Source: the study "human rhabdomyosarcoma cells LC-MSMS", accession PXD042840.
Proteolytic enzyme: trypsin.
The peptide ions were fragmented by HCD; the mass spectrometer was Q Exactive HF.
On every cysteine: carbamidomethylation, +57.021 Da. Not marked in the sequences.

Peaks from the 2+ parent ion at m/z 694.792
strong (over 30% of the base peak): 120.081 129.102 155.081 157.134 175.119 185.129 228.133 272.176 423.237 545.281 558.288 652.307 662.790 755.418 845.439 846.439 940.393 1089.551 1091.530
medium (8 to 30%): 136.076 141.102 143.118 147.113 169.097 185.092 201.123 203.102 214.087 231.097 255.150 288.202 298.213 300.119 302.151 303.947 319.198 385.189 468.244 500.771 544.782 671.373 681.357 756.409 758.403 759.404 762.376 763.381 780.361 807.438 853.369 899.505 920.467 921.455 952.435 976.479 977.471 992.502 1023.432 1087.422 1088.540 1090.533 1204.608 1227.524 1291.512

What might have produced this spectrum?
PGFM[Oxidation]CQGGDFTR (99%)

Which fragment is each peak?
| m/z | ion |
|---|---|
| 175.119 | y1 |
| 423.237 | y3 |
| 652.307 | y6 |
| 780.361 | y7 |
| 940.393 | y8 |
| 1087.422 | y9 |
| 1291.512 | y11 |
| 155.081 | b2 |
| 302.151 | b3 |
| 1023.432 | y9-CH4SO |
| 1227.524 | y11-CH4SO |
| 385.189 | b4-CH4SO |
| 662.790 | precursor-CH4SO++ |
| 120.081 | imm(F) |

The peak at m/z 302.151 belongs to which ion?
The peak at m/z 302.151 is assigned to b3, which represents the first 3 residues (PGF), charge 1+.

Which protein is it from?
Peptidyl-prolyl cis-trans isomerase A-like 4F (PPIAL4F, P0DN26), residues 58 to 69; it is shared, with other genes numbering 5.

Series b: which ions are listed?
b2 and b3.